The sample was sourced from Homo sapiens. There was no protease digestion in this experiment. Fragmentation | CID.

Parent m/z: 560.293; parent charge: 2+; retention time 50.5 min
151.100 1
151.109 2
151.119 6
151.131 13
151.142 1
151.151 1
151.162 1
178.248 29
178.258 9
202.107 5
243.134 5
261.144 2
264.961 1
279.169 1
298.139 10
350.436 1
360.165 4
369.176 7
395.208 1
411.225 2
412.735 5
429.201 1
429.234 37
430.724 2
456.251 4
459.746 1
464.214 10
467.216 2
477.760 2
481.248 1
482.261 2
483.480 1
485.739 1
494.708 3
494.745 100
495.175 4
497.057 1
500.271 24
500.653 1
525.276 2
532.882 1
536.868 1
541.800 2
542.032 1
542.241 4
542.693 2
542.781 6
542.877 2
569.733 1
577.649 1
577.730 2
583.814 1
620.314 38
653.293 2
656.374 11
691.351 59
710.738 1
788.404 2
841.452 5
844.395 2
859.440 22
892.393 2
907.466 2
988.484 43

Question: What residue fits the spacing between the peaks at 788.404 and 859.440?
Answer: They sit 71.036 apart, and that matches alanine (A) (residue mass 71.037).

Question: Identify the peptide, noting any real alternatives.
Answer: [-17.0265]-QPSPARAPAEL
Probability correct: 0.99

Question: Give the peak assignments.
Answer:
y2-H2O 243.134
y2 261.144
internal-PAE 298.139
internal-APAE 369.176
y4-H2O 411.225
y8^2 412.735
y4 429.234
y9^2 456.251
b5 464.214
y5-H2O 482.261
b10-H2O^2 485.739
b10^2 494.745
y5 500.271
b6 620.314
y6 656.374
b7 691.351
b8 788.404
b9 859.440
b10 988.484